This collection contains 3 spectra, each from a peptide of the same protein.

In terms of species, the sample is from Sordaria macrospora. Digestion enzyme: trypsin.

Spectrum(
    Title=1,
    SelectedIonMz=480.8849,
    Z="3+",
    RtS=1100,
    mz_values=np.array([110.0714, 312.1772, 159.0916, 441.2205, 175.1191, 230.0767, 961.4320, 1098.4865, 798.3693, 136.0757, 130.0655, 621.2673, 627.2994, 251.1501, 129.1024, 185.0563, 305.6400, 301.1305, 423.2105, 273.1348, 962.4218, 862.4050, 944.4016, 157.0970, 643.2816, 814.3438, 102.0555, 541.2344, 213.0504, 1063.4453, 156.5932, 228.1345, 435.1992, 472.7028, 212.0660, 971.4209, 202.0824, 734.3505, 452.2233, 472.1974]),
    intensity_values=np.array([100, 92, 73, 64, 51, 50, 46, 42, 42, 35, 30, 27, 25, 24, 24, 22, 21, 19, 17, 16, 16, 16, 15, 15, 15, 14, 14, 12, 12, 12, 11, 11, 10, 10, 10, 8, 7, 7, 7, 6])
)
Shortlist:
1. DNLHYGNWEHR [99%]
Assigned peaks: 102.0555 = Imm-E; 110.0714 = Imm-H; 136.0757 = Imm-Y; 156.5932 = y2²⁺; 159.0916 = Imm-W; 175.1191 = y1; 202.0824 = a2; 212.0660 = b2-H2O; 213.0504 = b2-NH3; 228.1345 = internal NL; 230.0767 = b2; 251.1501 = internal LH; 273.1348 = internal HY-CO; 301.1305 = internal HY; 305.6400 = y4-NH3²⁺; 312.1772 = y2; 423.2105 = y3-H2O; 441.2205 = y3; 472.1974 = internal HYGN; 472.7028 = y7-NH3²⁺; 541.2344 = y8-NH3²⁺; 627.2994 = y4; 643.2816 = b5; 798.3693 = y6; 814.3438 = b7; 944.4016 = y7-NH3; 961.4320 = y7; 1098.4865 = y8

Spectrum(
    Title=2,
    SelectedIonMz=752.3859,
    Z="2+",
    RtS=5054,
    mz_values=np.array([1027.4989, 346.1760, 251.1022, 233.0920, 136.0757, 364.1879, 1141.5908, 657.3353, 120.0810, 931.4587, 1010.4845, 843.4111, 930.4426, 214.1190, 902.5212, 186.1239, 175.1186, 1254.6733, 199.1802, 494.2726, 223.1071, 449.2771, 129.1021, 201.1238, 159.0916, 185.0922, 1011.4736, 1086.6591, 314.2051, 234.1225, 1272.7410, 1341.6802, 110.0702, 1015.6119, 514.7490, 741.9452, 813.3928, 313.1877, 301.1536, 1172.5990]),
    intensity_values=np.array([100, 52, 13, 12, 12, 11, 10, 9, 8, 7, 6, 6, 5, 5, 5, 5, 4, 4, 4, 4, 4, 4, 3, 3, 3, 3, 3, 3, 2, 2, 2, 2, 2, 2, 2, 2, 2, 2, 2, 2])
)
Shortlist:
1. YSLLPSWYTAFR [99%]
Assigned peaks: 120.0810 = Imm-F; 136.0757 = Imm-Y; 159.0916 = Imm-W; 175.1186 = y1; 185.0922 = internal PS; 201.1238 = internal SL; 223.1071 = a2; 233.0920 = b2-H2O; 251.1022 = b2; 314.2051 = internal SLL; 346.1760 = b3-H2O; 364.1879 = b3; 494.2726 = y4; 657.3353 = y5; 843.4111 = y6; 930.4426 = y7; 1010.4845 = b8; 1027.4989 = y8

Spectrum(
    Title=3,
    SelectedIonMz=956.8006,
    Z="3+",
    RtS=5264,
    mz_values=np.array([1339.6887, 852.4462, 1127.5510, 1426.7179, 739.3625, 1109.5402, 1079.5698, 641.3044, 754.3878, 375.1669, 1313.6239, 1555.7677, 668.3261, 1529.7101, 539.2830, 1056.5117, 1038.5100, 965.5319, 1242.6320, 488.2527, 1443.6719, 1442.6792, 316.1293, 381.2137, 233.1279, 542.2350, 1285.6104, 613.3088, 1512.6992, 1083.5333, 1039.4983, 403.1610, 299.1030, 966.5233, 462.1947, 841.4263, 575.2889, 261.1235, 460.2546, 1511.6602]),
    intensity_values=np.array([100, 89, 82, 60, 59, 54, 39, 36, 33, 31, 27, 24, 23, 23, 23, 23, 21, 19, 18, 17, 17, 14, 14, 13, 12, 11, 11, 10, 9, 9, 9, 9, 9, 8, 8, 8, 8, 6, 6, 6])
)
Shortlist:
1. AFADHVLSNTAWESPYNIIAESASFK [99%]
Assigned peaks: 233.1279 = internal PY-CO; 261.1235 = internal PY; 316.1293 = internal WE; 375.1669 = internal PYN; 381.2137 = y3; 403.1610 = internal WES; 488.2527 = internal PYNI; 539.2830 = y5; 542.2350 = b5; 613.3088 = y11-NH3²⁺; 641.3044 = b6; 668.3261 = y6; 739.3625 = y7; 754.3878 = b7; 841.4263 = b8; 852.4462 = y8; 965.5319 = y9; 1038.5100 = b10-H2O; 1056.5117 = b10; 1079.5698 = y10; 1109.5402 = b11-H2O; 1127.5510 = b11; 1242.6320 = y11; 1313.6239 = b12; 1339.6887 = y12; 1426.7179 = y13; 1442.6792 = b13; 1443.6719 = b13 isotope; 1529.7101 = b14; 1555.7677 = y14

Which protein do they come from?
alpha-glucosidase (SMACR_04391, A0A8S8ZR79).

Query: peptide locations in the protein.
AFADHVLSNTAWESPYNIIAESASFK (52-77), DNLHYGNWEHR (592-602), YSLLPSWYTAFR (739-750).

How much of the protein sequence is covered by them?
The coverage comes to 49 of 996 residues, or 5%.